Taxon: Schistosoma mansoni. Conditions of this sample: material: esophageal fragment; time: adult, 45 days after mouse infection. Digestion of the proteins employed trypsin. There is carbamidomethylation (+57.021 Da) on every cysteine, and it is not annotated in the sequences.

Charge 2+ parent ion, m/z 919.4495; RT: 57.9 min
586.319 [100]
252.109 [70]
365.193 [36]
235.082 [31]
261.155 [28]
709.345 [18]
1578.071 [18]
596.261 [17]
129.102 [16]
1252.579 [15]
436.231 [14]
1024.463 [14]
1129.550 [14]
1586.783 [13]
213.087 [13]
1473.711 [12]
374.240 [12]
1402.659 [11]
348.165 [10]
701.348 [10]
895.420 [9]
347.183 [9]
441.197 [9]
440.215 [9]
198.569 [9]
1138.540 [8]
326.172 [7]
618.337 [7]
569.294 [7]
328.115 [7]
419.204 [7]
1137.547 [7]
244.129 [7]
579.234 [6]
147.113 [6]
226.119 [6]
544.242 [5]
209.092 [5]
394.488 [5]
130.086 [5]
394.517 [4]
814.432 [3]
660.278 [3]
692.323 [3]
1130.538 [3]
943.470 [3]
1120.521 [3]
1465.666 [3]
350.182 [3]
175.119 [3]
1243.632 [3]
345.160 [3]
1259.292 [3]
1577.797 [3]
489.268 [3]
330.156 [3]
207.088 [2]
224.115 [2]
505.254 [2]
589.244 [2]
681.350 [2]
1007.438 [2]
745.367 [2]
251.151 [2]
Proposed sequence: NHLACIWEIDPDINK
Certainty: almost certain
Other possibilities: -
Formula: C81H124N22O25S; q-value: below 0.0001; Protein's organism: Schistosoma mansoni; Precursor neutral mass: 1836.884 Da; Order not shown by the fragments: N1-H2
Peak annotations: 129.102 is y1-H2O | 130.086 is y1-NH3 | 147.113 is y1 | 213.087 is internal DP | 224.115 is a2 | 235.082 is b2-NH3 | 244.129 is y2-NH3 | 251.151 is internal HL | 252.109 is b2 | 261.155 is y2 | 326.172 is internal IDP | 328.115 is internal DPD | 345.160 is internal LAC | 347.183 is b3-H2O | 348.165 is b3-NH3 | 365.193 is b3 | 374.240 is y3 | 419.204 is b4-NH3 | 436.231 is b4 | 440.215 is internal PDIN | 441.197 is internal IDPD | 489.268 is y4 | 544.242 is internal WEID | 569.294 is y5-NH3 | 579.234 is b5-NH3 | 586.319 is y5 | 589.244 is internal CIWE | 596.261 is b5 | 681.350 is a6 | 692.323 is b6-NH3 | 701.348 is y6 | 709.345 is b6 | 814.432 is y7 | 895.420 is b7 | 943.470 is y8 | 1007.438 is b8-NH3 | 1024.463 is b8 | 1120.521 is b9-NH3 | 1129.550 is y9 | 1137.547 is b9 | 1252.579 is b10 | 1402.659 is y11 | 1473.711 is y12 | 1586.783 is y13